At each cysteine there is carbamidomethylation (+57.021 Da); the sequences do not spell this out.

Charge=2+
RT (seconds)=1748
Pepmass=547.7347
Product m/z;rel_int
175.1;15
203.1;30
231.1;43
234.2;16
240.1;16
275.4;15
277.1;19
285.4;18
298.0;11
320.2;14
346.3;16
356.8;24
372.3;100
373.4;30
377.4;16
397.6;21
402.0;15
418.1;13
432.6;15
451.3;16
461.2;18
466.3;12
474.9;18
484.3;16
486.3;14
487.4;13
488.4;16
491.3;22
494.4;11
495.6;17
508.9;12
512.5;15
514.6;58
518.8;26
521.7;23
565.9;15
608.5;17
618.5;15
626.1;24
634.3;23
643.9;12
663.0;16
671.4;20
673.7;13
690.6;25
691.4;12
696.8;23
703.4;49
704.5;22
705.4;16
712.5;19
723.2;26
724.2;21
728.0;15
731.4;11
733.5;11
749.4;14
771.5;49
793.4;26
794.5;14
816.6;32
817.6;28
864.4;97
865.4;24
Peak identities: 372.3 (y4) | 634.3 (y6 +FD) | 749.4 (y7 +D) | 864.4 (y8 +D) | 231.1 (b2 +TE) | 461.2 (b4 +DD) | 723.2 (b6 +FD) | 203.1 (a2) | 373.4 (y4 M+1) | 865.4 (y8 M+1)
Peptide: TEDDFDPGAK 0.99
Modifications: none
Calculated mass: 1093.4564 Da
Mass error: -1.4 ppm
Share of listed intensity explained: 28%
Measured neutral mass: 1093.455 Da

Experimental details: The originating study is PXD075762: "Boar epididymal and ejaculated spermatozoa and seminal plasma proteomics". Sample organism: Sus scrofa domesticus. The protein sample was treated with trypsin for digestion. MS instrument: LTQ Orbitrap Velos | fragmentation: CID. Fragment masses are of low resolution, good to about 0.5 m/z.